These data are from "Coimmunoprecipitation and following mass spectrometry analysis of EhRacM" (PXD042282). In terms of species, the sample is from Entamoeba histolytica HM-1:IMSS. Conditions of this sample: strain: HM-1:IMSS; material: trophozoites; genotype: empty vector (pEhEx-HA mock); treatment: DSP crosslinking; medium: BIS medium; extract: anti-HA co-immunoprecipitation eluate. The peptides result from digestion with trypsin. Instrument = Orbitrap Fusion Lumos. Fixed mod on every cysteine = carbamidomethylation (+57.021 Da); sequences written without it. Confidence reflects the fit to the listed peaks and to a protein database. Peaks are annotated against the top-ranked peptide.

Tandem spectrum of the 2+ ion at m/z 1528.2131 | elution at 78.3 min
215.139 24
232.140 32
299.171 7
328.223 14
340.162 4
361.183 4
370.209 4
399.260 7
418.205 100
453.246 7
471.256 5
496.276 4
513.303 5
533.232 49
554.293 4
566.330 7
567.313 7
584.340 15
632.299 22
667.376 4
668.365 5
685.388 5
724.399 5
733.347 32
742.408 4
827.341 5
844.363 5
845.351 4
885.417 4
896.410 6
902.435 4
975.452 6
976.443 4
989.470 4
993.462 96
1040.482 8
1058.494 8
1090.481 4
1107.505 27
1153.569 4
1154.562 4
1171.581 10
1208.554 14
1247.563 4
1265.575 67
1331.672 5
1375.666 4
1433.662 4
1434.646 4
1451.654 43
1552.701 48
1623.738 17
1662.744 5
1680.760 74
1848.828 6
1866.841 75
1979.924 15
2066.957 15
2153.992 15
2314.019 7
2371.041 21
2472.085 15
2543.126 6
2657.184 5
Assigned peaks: 418.205 y_4; 993.462 y_9; 1866.841 y_17; 1680.760 y_16; 1265.575 y_12; 533.232 y_5; 1552.701 y_14; 1451.654 y_13; 232.140 y_2; 733.347 y_7; 1107.505 y_10; 215.139 b_2; 632.299 y_6; 2371.041 y_22; 1623.738 y_15; 2153.992 y_20; 1979.924 y_18; 2066.957 y_19; 584.340 b_6; 2472.085 y_23; 1208.554 y_11; 328.223 b_3; 1171.581 b_12-H2O; 1058.494 b_11-H2O; 567.313 b_6-NH3; 2314.019 y_21; 566.330 b_6-H2O; 399.260 b_4; 299.171 IAN internal; 1848.828 y_17-H2O; 896.410 y_8; 975.452 y_9-H2O; 2543.126 y_24; 1662.744 y_16-H2O; 724.399 b_8-H2O; 668.365 b_7-NH3; 513.303 b_5; 685.388 b_7; 2657.184 y_25; 976.443 y_9-NH3; 1247.563 y_12-H2O; 885.417 b_9-NH3; 902.435 b_9; 496.276 b_5-NH3; 742.408 b_8; 667.376 b_7-H2O; 989.470 b_10; 370.209 IANA internal; 361.183 y_3; 1375.666 b_13; 1090.481 y_10-NH3
Best candidate: TIIANATGCSSIWGATWGTNPYTVDGEGR
Assignment confidence: 99%
Modifications: only the fixed ones
Formula: C132H199N37O45S
Precursor error: -0.8 ppm
Intensity explained: 94%
Bond coverage: 26 of 28
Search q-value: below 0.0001
Source protein: pyruvate dehydrogenase (NADP(+)) (EHI_051060, C4LTX6)
Residues: 823-851
Precursor neutral mass: 3054.412 Da